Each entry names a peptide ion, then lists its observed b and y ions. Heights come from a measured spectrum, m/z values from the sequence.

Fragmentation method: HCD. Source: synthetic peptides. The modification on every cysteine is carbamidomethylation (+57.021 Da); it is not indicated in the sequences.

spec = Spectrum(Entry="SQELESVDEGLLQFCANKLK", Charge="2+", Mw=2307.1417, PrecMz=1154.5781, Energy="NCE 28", mz=[147.113,216.098,260.197,345.140,388.292,458.225,502.335,573.372,587.267,674.299,733.403,773.368,861.448,880.471,888.395,925.969,982.512,1008.530,1017.437,1047.033,1074.459,1121.614,1187.543,1234.698,1291.719,1300.627,1420.762,1535.789,1634.857,1721.889], intensity=[40,549,130,999,130,559,220,240,470,220,430,190,270,649,260,230,380,609,130,220,40,629,150,150,639,120,340,509,60,130], ann=["y1","b2","y2","b3","y3","b4","y4","y5","b5","b6","y6","b7","y15++","y7","b8","y16++","y17++","y8","b9","y18++","b10","y9","b11","y10","y11","b12","y12","y13","y14","y15"])

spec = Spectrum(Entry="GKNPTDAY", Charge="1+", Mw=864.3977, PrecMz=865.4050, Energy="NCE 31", mz=[182.081,186.124,253.118,300.167,368.145,397.219,469.193,498.267,566.246,613.294,680.289,684.331], intensity=[60,290,50,300,50,20,60,70,999,180,140,160], ann=["y1","b2","y2","b3","y3","b4","y4","b5","y5","b6","y6","b7"])

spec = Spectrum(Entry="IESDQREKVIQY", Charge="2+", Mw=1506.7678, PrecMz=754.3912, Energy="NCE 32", mz=[182.081,243.134,310.140,330.166,423.224,445.193,493.749,522.292,532.298,543.283,573.251,599.825,633.328,663.854,697.849,729.353,858.395,986.490,1063.589,1085.559,1198.643,1265.648,1394.691], intensity=[645,958,812,62,187,125,187,62,270,583,83,354,250,354,187,166,187,624,146,999,708,229,83], ann=["y1","b2","y2","b3","y3","b4","b8++","y4","y8++","b9++","b5","b10++","y10++","b11++","y11++","b6","b7","b8","y8","b9","b10","y10","y11"])

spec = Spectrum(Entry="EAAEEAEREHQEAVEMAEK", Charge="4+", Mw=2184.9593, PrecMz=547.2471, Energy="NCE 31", mz=[147.113,201.087,272.124,276.155,347.193,478.233,486.233,517.745,527.238,529.247,552.926,570.252,595.941,607.276,638.955,640.779,662.634,686.313,706.344,728.846,777.381,828.886,893.407,906.424,920.394,1034.482], intensity=[340,380,40,160,190,360,70,50,40,100,220,70,519,460,659,220,999,170,200,70,220,100,190,160,60,60], ann=["y1","b2","b3","y2","y3","y4","y12+++","y9++","b14+++","y13+++","y14+++","b15+++","y15+++","y5","y16+++","b11++","y17+++","y18+++","y6","y12++","y7","y14++","y15++","y8","b16++","y9"])

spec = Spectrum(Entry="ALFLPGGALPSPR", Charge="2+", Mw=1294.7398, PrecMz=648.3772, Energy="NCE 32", mz=[185.128,272.172,332.197,426.240,445.281,456.257,482.782,569.341,640.378,697.399,754.421,851.473,964.557,1111.626], intensity=[230,10,500,260,20,120,30,30,10,30,90,999,40,30], ann=["b2","y2","b3","y9++","b4","y4","y10++","y5","y6","y7","y8","y9","y10","y11"])

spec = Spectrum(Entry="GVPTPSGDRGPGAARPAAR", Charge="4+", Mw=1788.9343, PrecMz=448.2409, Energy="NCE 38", mz=[157.097,175.119,360.544,414.246,417.894,434.220,446.904,462.262,479.255,512.938,539.282,540.313,545.289,688.855,718.379], intensity=[120,210,100,190,40,80,140,120,999,180,60,60,130,50,90], ann=["b2","y1","y11+++","y4","y13+++","b9++","y14+++","y10++","y15+++","y16+++","b6","y11++","y17+++","b15++","y15++"])

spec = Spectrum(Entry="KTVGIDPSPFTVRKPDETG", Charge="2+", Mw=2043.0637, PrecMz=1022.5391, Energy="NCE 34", mz=[230.150,329.218,386.240,499.324,518.209,614.351,623.825,646.304,715.867,773.381,798.436,802.405,829.923,858.434,869.978,907.968,934.499,958.492,1002.521,1246.643,1333.675,1430.727,1545.754], intensity=[110,110,70,270,100,999,190,100,290,50,40,110,30,100,80,100,40,80,60,240,70,949,90], ann=["b2","b3","b4","b5","y5","b6","y11++","y6","y13++","y14++","b8","y7","y15++","y16++","b16++","y17++","b17++","y18++","y9","y11","y12","y13","y14"])

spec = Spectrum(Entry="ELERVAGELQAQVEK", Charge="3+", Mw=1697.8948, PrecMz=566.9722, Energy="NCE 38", mz=[147.113,243.134,276.155,375.224,378.206,503.282,528.278,574.320,627.346,664.370,698.383,702.378,728.891,755.405,815.462,884.447,997.531,1001.526,1125.590], intensity=[321,62,419,419,12,173,123,826,62,12,86,419,25,284,111,999,111,74,12], ann=["y1","b2","y2","y3","b7++","y4","b4","y5","b5","y12++","b6","y6","y13++","b7","y7","b8","b9","y9","b10"])

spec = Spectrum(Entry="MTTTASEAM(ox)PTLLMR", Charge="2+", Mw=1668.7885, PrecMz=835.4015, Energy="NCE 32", mz=[175.119,233.095,306.159,419.243,532.328,730.428,877.463,948.501,1077.543,1164.575,1235.612,1336.660,1437.708], intensity=[160,160,120,140,60,999,230,360,170,549,260,140,90], ann=["y1","b2","y2","y3","y4","y6","y7","y8","y9","y10","y11","y12","y13"])

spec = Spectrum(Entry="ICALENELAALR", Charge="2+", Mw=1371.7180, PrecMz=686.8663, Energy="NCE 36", mz=[175.119,274.122,288.203,345.159,359.240,430.277,458.243,543.361,672.404,786.447,915.489,1028.573,1099.611,1259.641], intensity=[190,430,70,490,110,170,30,270,140,509,699,579,999,160], ann=["y1","b2","y2","b3","y3","y4","b4","y5","y6","y7","y8","y9","y10","y11"])

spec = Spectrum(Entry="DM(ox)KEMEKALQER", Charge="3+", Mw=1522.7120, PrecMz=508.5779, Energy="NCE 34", mz=[175.119,263.070,304.162,372.722,432.220,437.243,490.215,502.763,520.207,545.304,567.285,616.341,631.332,744.436,873.479], intensity=[823,235,176,235,646,118,59,235,59,881,411,999,705,176,59], ann=["y1","b2","y2","y6++","y3","y7++","b8++","y8++","b4","y4","y9++","y5","y10++","y6","y7"])